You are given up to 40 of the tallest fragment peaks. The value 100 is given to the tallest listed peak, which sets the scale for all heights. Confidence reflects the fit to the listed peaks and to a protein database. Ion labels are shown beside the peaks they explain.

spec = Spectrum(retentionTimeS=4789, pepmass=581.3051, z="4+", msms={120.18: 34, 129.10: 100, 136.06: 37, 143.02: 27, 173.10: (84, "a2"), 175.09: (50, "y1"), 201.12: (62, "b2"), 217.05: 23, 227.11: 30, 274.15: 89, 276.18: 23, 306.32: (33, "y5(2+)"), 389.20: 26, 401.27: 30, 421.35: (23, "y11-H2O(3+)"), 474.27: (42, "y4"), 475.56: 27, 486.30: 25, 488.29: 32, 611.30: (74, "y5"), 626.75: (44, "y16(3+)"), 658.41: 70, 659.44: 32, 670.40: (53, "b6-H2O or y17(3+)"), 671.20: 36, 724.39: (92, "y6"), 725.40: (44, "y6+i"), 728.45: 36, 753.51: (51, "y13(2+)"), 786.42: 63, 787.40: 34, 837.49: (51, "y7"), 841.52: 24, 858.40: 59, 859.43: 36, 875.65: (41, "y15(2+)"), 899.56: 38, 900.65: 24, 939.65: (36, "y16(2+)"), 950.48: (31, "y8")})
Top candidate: LSIMKDEPEEAELILHDALR (99%)
Modified residues: none
Molecular formula: C101H168N26O34S
Theoretical neutral mass: 2321.1937 Da
Matched intensity: 46%
Backbone bonds with an ion: 10 of 19
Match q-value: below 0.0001
Source protein: Tetratricopeptide repeat protein 19, mitochondrial (TTC19, Q6DKK2)
Residues: 105-124
Neutral mass: 2321.191 Da
Stretches of unproven order: L1-S2, I3-M4, D6-E7, P8-E12, D17-L19

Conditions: The analysed material came from Homo sapiens. enzyme=trypsin. The fragmentation method was HCD, and the measurements were made on Orbitrap Fusion. Expect fragment mass errors of up to 0.5 m/z.